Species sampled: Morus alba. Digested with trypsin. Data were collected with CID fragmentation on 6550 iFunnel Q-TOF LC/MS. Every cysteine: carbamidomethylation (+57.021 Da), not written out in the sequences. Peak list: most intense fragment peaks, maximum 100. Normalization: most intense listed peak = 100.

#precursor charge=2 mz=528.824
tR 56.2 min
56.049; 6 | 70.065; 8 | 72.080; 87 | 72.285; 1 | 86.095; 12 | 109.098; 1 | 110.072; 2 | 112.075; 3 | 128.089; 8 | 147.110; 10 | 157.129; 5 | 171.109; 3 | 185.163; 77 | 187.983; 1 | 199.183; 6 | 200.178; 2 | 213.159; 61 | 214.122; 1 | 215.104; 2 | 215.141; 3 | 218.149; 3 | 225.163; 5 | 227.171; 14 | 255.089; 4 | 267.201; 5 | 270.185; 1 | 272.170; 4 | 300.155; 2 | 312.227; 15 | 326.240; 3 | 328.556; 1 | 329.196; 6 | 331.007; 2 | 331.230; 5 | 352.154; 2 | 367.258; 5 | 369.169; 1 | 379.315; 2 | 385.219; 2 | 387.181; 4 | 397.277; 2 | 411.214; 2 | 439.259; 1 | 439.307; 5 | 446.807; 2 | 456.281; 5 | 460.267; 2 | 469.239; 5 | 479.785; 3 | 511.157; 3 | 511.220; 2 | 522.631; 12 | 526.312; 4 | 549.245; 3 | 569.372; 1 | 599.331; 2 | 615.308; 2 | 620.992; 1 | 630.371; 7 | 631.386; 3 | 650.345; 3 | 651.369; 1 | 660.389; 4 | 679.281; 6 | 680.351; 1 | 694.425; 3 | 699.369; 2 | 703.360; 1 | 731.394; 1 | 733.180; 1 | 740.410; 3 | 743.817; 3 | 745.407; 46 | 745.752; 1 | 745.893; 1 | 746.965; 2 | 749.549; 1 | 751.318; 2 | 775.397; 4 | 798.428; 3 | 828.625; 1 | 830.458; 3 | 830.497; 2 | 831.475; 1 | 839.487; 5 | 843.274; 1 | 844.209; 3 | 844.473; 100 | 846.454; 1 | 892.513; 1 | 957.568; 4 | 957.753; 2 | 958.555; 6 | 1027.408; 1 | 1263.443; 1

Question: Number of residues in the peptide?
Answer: The peptide has 10 residues.

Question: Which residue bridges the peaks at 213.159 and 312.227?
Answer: The observed gap, 99.068, agrees with the residue mass of valine (V), 99.068.

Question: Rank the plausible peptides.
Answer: VLVDGLEIAK
Estimated confidence: 90%
Next best: none

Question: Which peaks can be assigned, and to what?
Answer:
y1+: 147.11
y2+: 218.15
y3+: 331.23
y6+: 630.37
y7+: 745.41
y8+: 844.47
y9+: 957.57
b2+: 213.16
b3+: 312.23
b8+: 839.49
b9-H2O+: 892.51
a2+: 185.16
internal-GLE: 300.16
Imm-V: 72.08
Imm-L/I: 86.10